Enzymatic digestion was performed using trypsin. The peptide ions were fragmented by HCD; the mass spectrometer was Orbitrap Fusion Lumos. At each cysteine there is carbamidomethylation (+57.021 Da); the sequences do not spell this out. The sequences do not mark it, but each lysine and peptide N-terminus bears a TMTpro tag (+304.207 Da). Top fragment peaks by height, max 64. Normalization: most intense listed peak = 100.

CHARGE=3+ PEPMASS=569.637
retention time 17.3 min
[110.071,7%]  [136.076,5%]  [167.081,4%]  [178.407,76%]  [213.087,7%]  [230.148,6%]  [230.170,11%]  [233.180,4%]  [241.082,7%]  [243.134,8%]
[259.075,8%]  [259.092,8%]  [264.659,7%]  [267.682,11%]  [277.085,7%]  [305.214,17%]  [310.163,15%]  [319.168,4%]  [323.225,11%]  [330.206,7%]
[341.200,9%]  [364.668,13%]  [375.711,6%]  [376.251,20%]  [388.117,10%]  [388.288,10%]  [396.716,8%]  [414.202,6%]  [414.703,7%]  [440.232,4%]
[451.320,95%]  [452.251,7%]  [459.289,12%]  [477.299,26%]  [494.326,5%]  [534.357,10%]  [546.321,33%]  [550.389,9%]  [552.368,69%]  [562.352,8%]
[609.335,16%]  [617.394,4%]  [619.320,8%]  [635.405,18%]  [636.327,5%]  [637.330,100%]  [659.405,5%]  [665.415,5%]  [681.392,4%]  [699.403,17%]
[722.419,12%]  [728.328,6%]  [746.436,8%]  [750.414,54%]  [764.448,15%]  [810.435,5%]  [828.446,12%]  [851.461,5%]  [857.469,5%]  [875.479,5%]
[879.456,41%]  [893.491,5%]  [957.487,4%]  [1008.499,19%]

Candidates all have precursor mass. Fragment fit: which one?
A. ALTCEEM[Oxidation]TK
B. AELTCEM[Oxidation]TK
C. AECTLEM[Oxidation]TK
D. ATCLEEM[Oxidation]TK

D, sequence ATCLEEM[Oxidation]TK. How many b and y ions match? 9 for A, 7 for B, 7 for C and 11 for D.

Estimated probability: 0.99
Identified fragments: 241.08 [internal-EE-H2O]; 243.13 [internal-LE]; 259.08 [internal-EM[Oxidation]-H2O]; 259.09 [internal-EE]; 267.68 [y2-H2O++]; 277.09 [internal-EM[Oxidation]]; 305.21 [cleaved tag]; 341.20 [y3-H2O++]; 376.25 [b1]; 451.32 [y1]; 459.29 [b2-H2O]; 477.30 [b2]; 534.36 [y2-H2O]; 552.37 [y2]; 609.34 [a3]; 619.32 [b3-H2O]; 635.41 [y3-CH4SO]; 637.33 [b3]; 681.39 [y3-H2O]; 699.40 [y3]; 722.42 [a4]; 750.41 [b4]; 764.45 [y4-CH4SO]; 810.44 [y4-H2O]; 828.45 [y4]; 851.46 [a5]; 879.46 [b5]; 893.49 [y5-CH4SO]; 957.49 [y5]; 1008.50 [b6]